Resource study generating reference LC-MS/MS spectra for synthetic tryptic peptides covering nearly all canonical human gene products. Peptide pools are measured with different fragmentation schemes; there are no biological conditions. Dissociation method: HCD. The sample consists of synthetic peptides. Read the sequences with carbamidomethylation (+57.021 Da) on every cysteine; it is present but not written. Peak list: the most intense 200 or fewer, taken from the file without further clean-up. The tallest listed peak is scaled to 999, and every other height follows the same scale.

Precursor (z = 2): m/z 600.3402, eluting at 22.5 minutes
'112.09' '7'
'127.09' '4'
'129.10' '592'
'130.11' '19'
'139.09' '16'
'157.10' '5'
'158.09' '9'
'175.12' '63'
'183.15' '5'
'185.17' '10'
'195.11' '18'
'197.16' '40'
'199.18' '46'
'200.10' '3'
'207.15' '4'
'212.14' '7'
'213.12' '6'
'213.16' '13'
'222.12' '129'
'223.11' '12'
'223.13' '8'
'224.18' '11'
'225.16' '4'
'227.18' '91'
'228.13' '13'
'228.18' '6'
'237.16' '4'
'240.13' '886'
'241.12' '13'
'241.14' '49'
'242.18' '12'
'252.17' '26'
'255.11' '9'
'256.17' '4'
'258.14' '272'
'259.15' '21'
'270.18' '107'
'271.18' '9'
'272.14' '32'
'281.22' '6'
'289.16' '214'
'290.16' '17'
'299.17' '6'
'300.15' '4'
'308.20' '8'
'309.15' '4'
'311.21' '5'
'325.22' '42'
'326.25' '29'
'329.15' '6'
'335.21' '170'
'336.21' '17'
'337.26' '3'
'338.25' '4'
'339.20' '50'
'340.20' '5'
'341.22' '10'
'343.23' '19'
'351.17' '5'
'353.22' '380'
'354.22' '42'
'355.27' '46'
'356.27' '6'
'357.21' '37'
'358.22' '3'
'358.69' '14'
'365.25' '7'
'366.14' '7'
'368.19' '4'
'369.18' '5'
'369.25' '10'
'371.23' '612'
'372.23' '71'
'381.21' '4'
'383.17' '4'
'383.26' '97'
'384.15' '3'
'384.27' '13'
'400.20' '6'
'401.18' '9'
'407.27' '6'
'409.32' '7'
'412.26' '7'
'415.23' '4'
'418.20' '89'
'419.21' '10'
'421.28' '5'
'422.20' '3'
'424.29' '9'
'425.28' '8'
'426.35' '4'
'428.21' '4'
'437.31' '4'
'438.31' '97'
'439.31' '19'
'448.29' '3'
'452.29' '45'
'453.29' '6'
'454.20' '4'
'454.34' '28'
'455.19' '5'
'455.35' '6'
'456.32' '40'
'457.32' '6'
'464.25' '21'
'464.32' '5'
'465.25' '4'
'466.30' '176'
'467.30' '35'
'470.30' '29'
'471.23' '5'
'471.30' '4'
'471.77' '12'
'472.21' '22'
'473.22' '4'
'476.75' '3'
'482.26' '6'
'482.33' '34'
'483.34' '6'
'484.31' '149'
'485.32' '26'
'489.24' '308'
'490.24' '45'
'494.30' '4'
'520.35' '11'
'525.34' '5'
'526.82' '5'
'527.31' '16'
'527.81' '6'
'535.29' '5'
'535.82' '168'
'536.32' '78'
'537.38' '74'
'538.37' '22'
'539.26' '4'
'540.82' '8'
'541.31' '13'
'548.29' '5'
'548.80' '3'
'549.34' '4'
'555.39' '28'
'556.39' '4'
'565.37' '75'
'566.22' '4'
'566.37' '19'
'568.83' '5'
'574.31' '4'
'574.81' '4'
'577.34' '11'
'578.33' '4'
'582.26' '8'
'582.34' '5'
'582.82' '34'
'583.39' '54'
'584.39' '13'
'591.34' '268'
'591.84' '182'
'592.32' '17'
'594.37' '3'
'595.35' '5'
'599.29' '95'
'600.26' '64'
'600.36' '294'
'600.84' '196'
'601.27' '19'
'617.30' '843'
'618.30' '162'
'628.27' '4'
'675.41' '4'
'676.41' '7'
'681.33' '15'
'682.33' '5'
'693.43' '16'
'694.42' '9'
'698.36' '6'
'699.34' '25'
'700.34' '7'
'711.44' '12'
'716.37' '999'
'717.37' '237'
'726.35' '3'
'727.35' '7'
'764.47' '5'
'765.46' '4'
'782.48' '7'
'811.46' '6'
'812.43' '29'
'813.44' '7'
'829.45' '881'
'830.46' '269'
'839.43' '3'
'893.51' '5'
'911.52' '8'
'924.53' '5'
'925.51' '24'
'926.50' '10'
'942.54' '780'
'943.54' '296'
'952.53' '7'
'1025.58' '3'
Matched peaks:
ion	m/z
Imm-R-NH3	112.09
y1-NH3	158.09
y1	175.12
LV-CO internal	185.17
LL-CO internal	199.18
QA internal	200.10
LV internal	213.16
LL internal	227.18
VQ internal	228.13
LL internal isotope	228.18
b2-H2O	240.13
b2-NH3	241.12
b2-H2O isotope	241.14
KL internal	242.18
b2	258.14
b2 isotope	259.15
y2-NH3	272.14
y2	289.16
y2 isotope	290.16
VQA internal	299.17
y5-H2O²⁺	300.15
y5²⁺	309.15
LLV internal	326.25
QAE internal	329.15
LVQ internal	341.22
a3	343.23
b3-H2O	353.22
b3-H2O isotope	354.22
KLL internal	355.27
KLL internal isotope	356.27
y6²⁺	358.69
b3	371.23
b3 isotope	372.23
y3-H2O	400.20
y3-NH3	401.18
LVQA internal	412.26
y7²⁺	415.23
y3	418.20
y3 isotope	419.21
VQAE internal	428.21
a4	456.32
a4 isotope	457.32
b4-H2O	466.30
b4-H2O isotope	467.30
y4-H2O	471.23
y8²⁺	471.77
y4-NH3	472.21
b4	484.31
b4 isotope	485.32
y4	489.24
y4 isotope	490.24
y9-H2O²⁺	526.82
y9-NH3²⁺	527.31
y9-NH3²⁺ isotope	527.81
y9²⁺	535.82
y9²⁺ isotope	536.32
b5-H2O	565.37
b5-H2O isotope	566.37
prec-H2O²⁺	591.34
prec-H2O²⁺ isotope	591.84
y5	617.30
y5 isotope	618.30
b6-H2O	693.43
b6-NH3	694.42
y6-H2O	698.36
y6-NH3	699.34
y6-NH3 isotope	700.34
b6	711.44
y6	716.37
y6 isotope	717.37
b7-H2O	764.47
b7	782.48
y7-NH3	812.43
y7	829.45
y7 isotope	830.46
b8-H2O	893.51
b8	911.52
y8-H2O	924.53
y8-NH3	925.51
y8	942.54
y8 isotope	943.54
Suggested sequence: EKLLVQAENR - 99%
PTMs: none
Elemental formula: C51H90N16O17
Calculated mass: 1198.6670 Da
Precursor mass error: -0.9 ppm
Intensity explained: 76%
Bond coverage: 9 of 9
Observed mass: 1198.666 Da
Order taken from the database: none